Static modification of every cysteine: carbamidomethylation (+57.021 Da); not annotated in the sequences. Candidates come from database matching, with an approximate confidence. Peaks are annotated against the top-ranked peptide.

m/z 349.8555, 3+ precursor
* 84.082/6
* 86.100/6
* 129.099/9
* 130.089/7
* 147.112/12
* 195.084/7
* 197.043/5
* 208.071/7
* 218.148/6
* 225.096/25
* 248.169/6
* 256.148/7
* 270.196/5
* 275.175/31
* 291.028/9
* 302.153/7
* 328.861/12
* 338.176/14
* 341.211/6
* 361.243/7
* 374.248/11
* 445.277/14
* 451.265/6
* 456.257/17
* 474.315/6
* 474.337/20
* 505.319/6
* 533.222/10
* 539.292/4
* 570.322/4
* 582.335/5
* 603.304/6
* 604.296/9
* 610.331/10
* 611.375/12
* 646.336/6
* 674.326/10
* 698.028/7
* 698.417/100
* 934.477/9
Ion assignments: y1 at 147.112; y2 at 218.148; y3 at 275.175; y5 at 445.277; y9 at 934.477; b2 at 270.196; b4 at 456.257; b5 at 603.304; b5 2+ at 302.153; b6 at 674.326; b5-CH4SO at 539.292; b6-CH4SO at 610.331; a6 at 646.336; imm K-NH3 at 84.082
Call: IREGM[Oxidation]AVGAK (confident)
PTMs: oxidation on M5
Chemical formula: C43H78N14O14S
Mass error: -9.1 ppm
Measured neutral mass: 1046.545 Da
Order taken from the database: E3-G4

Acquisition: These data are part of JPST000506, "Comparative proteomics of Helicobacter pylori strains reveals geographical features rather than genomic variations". The proteins had been digested by trypsin.